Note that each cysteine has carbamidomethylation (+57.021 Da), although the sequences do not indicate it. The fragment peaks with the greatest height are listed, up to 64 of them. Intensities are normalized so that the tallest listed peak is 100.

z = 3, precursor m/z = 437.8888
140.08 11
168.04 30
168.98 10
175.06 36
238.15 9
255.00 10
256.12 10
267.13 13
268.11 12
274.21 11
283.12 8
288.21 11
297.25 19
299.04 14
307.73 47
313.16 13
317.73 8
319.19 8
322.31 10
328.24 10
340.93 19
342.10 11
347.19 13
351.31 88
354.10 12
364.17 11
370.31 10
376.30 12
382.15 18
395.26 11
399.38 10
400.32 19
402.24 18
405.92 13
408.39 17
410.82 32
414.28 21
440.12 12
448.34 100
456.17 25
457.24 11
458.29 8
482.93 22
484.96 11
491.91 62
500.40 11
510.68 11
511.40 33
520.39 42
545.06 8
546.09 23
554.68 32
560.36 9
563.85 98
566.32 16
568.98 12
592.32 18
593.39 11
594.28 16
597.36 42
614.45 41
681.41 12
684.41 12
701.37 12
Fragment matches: y1 +R = 175.06, y2 +V = 274.21, y5 +PSR = 614.45, y5++ = 307.73, y6 +S = 701.37, y6++ = 351.31, y8++ +GH = 448.34, y9++ +S = 491.91, y10++ +G = 520.39, y11++ +S = 563.85, y12++ +G = 592.32, b2-H2O = 168.04, b4-NH3 = 313.16
Plausible peptides:
#1 QGSGSGHSPSRVR (prob. 0.99)
Mods: none
Formula: C51H86N22O19
Monoisotopic mass: 1310.6440 Da
Precursor mass error: +0.5 ppm
Explained intensity: 44%
Bonds covered: 9 of 12
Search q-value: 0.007
Protein match: Hornerin (HRNR, Q86YZ3)
Organism: Homo sapiens
Precursor neutral mass: 1310.645 Da
Residues the ladder does not order: G6-H7, P9-R11

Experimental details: The study's record names Mus musculus and Rattus norvegicus. Experimental condition: material: brain membrane fraction; treatment: affinity purification with anti-NRX1-3; method: Orbitrap Elite, CID top10. Digested with trypsin. Expect fragment mass errors of up to 0.5 m/z.